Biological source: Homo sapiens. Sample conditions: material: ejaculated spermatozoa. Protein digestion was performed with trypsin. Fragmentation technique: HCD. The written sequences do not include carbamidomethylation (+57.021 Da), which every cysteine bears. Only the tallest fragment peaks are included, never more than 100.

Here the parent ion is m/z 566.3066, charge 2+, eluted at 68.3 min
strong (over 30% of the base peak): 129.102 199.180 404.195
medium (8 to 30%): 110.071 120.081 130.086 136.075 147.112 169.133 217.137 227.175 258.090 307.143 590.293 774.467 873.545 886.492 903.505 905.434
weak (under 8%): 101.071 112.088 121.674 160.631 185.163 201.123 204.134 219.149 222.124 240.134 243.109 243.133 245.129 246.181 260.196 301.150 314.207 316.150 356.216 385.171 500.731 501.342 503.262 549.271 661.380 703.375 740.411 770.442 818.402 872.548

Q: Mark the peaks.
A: 147.112 [y1 +K] | 307.143 [y2 +C] | 404.195 [y3 +P] | 503.262 [y4 +V] | 590.293 [y5 +S] | 703.375 [y6 +I] | 818.402 [y7 +D] | 905.434 [y8 +S] | 227.175 [b2 +II] | 314.207 [b3 +S] | 129.102 [y1-H2O] | 130.086 [y1-NH3] | 199.180 [a2] | 201.123 [internal IS] | 258.090 [internal PC] | 316.150 [internal ISD]

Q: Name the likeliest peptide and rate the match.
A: IISDISVPCK
Match probability: 99%
Competing matches: -

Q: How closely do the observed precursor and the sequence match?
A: The m/z calculates to 566.3075, so the error is -1.7 ppm.

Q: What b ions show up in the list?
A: b2 and b3.